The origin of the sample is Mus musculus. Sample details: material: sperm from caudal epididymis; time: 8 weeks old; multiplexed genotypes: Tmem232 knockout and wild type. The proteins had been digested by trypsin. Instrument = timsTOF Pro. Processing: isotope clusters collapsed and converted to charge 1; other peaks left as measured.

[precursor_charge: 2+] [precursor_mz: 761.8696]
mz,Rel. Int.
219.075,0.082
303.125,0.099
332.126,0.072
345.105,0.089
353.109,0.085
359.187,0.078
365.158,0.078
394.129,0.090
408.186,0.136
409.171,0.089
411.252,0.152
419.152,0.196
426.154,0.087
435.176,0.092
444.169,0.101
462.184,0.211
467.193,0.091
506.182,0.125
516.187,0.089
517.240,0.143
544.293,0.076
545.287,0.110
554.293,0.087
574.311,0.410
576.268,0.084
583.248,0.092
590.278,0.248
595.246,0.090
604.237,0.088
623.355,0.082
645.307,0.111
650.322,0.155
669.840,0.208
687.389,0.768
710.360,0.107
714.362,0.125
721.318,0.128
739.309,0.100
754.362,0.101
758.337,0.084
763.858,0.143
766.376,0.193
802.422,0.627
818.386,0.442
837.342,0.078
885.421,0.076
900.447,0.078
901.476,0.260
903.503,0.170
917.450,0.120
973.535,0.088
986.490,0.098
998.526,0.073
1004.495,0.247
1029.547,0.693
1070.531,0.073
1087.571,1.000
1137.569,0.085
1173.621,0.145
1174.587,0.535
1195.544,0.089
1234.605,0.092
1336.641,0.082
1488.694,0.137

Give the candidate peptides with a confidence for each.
{"DAYSGGAVN(+0.98)LYHVR": "99%"}

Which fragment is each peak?
  332.126 b3-H2O
  411.252 y3
  419.152 b4-H2O
  574.311 y4
  604.237 b7-H2O
  687.389 y5
  721.318 b8
  802.422 y6
  901.476 y7
  1029.547 y9
  1173.621 y11
  1336.641 y12

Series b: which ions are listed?
b8.